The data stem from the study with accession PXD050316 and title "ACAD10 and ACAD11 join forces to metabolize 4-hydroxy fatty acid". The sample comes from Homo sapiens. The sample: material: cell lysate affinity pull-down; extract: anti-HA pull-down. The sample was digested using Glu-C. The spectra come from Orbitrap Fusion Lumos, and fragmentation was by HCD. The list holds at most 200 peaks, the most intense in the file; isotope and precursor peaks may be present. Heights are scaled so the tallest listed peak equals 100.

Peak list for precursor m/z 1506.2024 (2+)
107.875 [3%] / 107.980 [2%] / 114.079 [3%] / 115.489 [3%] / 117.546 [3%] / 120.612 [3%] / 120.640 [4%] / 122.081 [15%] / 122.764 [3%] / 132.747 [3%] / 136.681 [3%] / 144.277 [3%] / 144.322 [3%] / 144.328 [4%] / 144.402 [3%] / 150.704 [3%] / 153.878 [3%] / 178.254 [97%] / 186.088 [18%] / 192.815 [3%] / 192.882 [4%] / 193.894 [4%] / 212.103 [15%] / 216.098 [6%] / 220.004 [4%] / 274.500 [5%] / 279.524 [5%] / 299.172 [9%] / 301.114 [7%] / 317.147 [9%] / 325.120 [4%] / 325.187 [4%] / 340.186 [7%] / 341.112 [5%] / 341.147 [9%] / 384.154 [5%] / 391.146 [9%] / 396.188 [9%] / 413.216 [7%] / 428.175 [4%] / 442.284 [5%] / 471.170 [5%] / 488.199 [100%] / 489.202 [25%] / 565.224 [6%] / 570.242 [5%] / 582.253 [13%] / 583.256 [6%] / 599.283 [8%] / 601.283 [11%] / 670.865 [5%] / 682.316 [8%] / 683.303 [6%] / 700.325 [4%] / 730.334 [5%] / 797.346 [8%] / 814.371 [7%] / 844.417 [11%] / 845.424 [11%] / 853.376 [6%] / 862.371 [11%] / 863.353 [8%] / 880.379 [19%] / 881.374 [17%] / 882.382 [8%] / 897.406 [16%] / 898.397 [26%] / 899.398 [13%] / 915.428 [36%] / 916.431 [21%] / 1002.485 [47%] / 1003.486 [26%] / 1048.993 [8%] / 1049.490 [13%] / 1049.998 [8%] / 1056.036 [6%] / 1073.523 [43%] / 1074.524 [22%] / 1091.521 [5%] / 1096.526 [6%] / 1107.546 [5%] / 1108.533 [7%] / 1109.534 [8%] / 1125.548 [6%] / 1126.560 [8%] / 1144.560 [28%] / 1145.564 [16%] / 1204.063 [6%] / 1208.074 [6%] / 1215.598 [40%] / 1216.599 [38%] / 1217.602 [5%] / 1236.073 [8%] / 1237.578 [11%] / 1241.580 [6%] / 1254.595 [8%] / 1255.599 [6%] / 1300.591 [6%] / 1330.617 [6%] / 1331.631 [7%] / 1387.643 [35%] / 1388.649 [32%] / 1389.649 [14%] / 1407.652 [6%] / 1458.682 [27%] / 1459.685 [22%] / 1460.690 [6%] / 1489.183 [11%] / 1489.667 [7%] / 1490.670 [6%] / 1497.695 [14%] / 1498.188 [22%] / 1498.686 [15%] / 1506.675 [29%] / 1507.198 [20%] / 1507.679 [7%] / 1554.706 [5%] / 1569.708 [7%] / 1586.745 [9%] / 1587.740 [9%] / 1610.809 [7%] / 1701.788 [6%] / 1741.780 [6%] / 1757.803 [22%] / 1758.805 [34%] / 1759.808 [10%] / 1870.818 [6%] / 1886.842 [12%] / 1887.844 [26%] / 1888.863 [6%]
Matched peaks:
- y3, 391.146
- y4, 488.199
- y5, 601.283
- y7, 844.417
- y9, 1002.485
- y10, 1073.523
- y11, 1144.560
- y12, 1215.598
- y13, 1330.617
- y14, 1387.643
- y15, 1458.682
- y16, 1586.745
- y18, 1757.803
- y19, 1886.842
- y21^2+, 1048.993
- b2, 186.088
- b3, 299.172
- b4, 413.216
- b6, 599.283
- b7, 700.325
- b8, 814.371
- b11, 1125.548
- b12, 1254.595
- y4-17, 471.170
- y16-17, 1569.708
- b4-17, 396.188
- b6-17, 582.253
- b7-18, 682.316
- b7-17, 683.303
- b8-17, 797.346
- b9-18, 897.406
- b9-17, 898.397
- b11-18, 1107.546
- b11-17, 1108.533
- b12-17, 1237.578
- b14-18, 1407.652
- parent-17^2+, 1497.695
- internal-PN, 212.103
- internal-TN, 216.098
- internal-NGE, 301.114
- internal-TNT, 317.147
- internal-LPN, 325.187
- internal-PIE, 340.186
- internal-PNE, 341.147
- y4 iso1, 489.202
- b6-17 iso1, 583.256
- y7 iso1, 845.424
- b9-17 iso1, 899.398
- y9 iso1, 1003.486
- y21^2+ iso1, 1049.490
- y21^2+ iso2, 1049.998
- y10 iso1, 1074.524
- b11-17 iso1, 1109.534
- b11 iso1, 1126.560
- y11 iso1, 1145.564
- y12 iso1, 1216.599
- y12 iso2, 1217.602
- b12 iso1, 1255.599
- y13 iso1, 1331.631
- y14 iso1, 1388.649
- y14 iso2, 1389.649
- y15 iso1, 1459.685
- y15 iso2, 1460.690
- parent-17^2+ iso1, 1498.188
- parent-17^2+ iso2, 1498.686
- y16 iso1, 1587.740
- y18 iso1, 1758.805
- y18 iso2, 1759.808
- y19 iso1, 1887.844
Suggested sequence: GQLNGETNTPIEGNQAGDAAASARSLPNEE [almost certain, 99%]
Modifications: none; Formula: C121H195N39O51; Monoisotopic mass: 3010.3864 Da; Intensity explained: 67%; Cleavages seen: 21 of 29; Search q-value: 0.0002; Precursor neutral mass: 3010.390 Da; Order taken from the database: G1-Q2, G5-E6, P10-I11, G13-N14, S22-A23, R24-S25, N28-E30